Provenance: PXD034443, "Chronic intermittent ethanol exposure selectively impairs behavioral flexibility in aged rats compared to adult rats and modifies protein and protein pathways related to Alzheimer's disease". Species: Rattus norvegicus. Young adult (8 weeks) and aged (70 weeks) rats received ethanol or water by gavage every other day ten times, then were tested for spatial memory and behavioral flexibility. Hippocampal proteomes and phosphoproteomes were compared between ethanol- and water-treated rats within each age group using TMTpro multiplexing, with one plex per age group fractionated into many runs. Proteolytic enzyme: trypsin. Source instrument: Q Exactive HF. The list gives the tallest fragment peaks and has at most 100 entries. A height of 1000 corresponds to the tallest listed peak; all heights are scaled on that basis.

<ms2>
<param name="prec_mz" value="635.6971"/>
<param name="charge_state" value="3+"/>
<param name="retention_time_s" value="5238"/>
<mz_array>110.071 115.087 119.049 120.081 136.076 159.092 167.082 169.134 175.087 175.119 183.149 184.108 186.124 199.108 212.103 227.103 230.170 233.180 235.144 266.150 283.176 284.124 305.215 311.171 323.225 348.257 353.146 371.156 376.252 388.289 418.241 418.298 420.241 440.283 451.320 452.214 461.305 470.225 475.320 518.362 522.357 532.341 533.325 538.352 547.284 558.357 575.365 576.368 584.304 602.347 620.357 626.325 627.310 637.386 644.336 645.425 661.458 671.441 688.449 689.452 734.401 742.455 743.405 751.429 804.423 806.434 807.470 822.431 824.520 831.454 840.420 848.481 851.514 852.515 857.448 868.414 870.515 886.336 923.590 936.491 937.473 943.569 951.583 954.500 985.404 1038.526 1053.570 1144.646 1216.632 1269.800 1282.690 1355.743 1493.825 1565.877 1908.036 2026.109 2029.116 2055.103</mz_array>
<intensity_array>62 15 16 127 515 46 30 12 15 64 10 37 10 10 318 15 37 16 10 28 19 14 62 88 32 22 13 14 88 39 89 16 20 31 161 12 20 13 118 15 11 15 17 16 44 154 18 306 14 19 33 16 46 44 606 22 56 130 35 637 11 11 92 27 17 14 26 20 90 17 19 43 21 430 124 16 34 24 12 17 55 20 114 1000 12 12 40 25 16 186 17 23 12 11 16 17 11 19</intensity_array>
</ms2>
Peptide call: (+304.21)-AVTLYVPNVPEGSVR
Estimated confidence: 0.99
Alternative assignments: nothing close
Modified residues: a TMTpro tag on the N-terminus; Chemical formula: C80[13C]7H142N20[15N]2O25; Monoisotopic mass: 1904.0692 Da; Intensity explained: 76%; Protein: RAB GTPase activating protein 1-like (Rabgap1l, A0A8I6AXS5); Neutral mass: 1904.069 Da; Peptide ends: one end was not made by the enzyme; Residues the ladder does not order: G12-V14
Annotation:
y9 954.500
b4 689.452
y6 644.336
Y immonium 136.076
b5 852.515
int(PN) 212.103
b3 576.368
b3-H2O 558.357
b4-H2O 671.441
y8 857.448
b2 475.320
b6 951.583
y7 743.405
a5 824.520
y4 418.241
b1 376.252
int(VPN) 311.171
y1 175.119
intact tag 305.215
a4 661.458
y9-NH3 937.473
y6-NH3 627.310
y5 547.284
y10 1053.570
int(PN-CO) 184.108
a1 348.257
y8-NH3 840.420
y9-H2O 936.491
y6-H2O 626.325
y11 1216.632
int(PE) 227.103
int(PEGS) 371.156
int(PEG) 284.124
int(PEGSV) 470.225
a6 923.590
int(PE-CO) 199.108